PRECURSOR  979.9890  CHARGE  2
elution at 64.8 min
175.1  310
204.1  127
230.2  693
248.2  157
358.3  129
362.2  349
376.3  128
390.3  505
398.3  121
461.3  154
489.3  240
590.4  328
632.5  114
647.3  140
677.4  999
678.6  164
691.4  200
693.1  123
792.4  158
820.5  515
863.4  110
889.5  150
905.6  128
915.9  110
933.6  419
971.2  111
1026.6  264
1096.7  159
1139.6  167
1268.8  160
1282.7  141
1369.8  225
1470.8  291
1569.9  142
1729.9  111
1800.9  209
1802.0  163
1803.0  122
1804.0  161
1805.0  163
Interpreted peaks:
y_1+ +R 175.1
y_6+ 677.4
y_7+ +D 792.4
y_8+ +A 863.4
y_9+ +Y 1026.6
y_10+ +L 1139.6
y_11+ +E 1268.8
y_13+ +TT 1470.8
y_14+ +V 1569.9
b_1+ +(tmt)-C(cam) 390.3
b_2+ +V 489.3
b_4+ +TT 691.4
b_5+ +E 820.5
b_6+ +L 933.6
b_7+ +Y 1096.7
b_9+ +AD 1282.7
y_3-NH3+ 358.3
a_1+ 362.2
a_2+ 461.3
a_6+ 905.6
y_5+ or b_3+ 590.4
y_12+ or b_10+ 1369.8
prec-H2O++ 971.2
y_6+ M+1 678.6
Candidates, best first:
1. (tmt)-C(cam)VTTELYADSSQLSR, probability 99%
Modified residues: a TMT 6/10/11-plex tag on the N-terminus and carbamidomethylation on C1
Molecular formula: C79[13C]4H136N21[15N]O30S
Calculated monoisotopic mass: 1957.9618 Da
Error: +0.8 ppm
Cleavages seen: 9 of 14
Source protein: BCL-6 corepressor (BCOR, Q6W2J9)
Taxon: Homo sapiens
Order not shown by the fragments: S10-S14

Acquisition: Taxonomy: Homo sapiens. The peptides come from proteins digested with trypsin. Setup: Orbitrap Fusion, HCD. The fragment scans are low resolution (about ±0.5 m/z).